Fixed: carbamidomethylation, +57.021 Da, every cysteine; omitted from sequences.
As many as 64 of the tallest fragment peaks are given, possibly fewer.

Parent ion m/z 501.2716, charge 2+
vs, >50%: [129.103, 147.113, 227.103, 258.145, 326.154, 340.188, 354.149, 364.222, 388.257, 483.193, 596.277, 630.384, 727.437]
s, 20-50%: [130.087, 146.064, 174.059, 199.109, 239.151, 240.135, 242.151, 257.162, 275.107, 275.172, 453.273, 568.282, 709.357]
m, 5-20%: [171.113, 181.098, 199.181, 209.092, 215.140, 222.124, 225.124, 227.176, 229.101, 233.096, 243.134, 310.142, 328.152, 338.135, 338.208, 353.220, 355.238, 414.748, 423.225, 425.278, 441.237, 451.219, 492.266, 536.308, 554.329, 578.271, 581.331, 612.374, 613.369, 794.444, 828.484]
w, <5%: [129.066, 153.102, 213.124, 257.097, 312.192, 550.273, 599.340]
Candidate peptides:
1. [+42.0106]-MTPEIIQK, almost certain, 99%
Chemical formula: C44H76N10O14S
Mass error: +2.3 ppm
Cleavages seen: 6 of 7
Protein: Pre-mRNA-processing factor 19 (PRPF19, Q9UMS4)
Protein positions: 168-175
Species: Homo sapiens
Residues the ladder does not order: E4-I5
Assigned peaks: y_1-H2O at 129.10, y_1-NH3 at 130.09, a_1 at 146.06, y_1 at 147.11, int(TP-CO) at 171.11, b_1 at 174.06, int(TP-H2O) at 181.10, int(TP) at 199.11, int(II-CO) at 199.18, int(PE-H2O) at 209.09, int(EI-CO) at 215.14, int(EI-H2O) at 225.12, int(PE) at 227.10, int(II) at 227.18, int(IQ) at 242.15, int(EI) at 243.13, b_2-H2O at 257.10, y_2-H2O at 257.16, y_2-NH3 at 258.15, b_2 at 275.11, y_2 at 275.17, int(TPE-H2O) at 310.14, int(TPE) at 328.15, int(PEI) at 340.19, b_3-H2O at 354.15, int(IIQ) at 355.24, y_6(2+) at 364.22, y_3 at 388.26, y_7(2+) at 414.75, int(TPEI) at 441.24, int(PEII) at 453.27, b_4-H2O at 483.19, parent-H2O(2+) at 492.27, int(PEIIQ) at 581.33, b_5-H2O at 596.28, y_5-H2O at 612.37, y_5 at 630.38, b_6-H2O at 709.36, y_6 at 727.44, y_7 at 828.48

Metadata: Biological source: Homo sapiens. How were the ions fragmented? By HCD.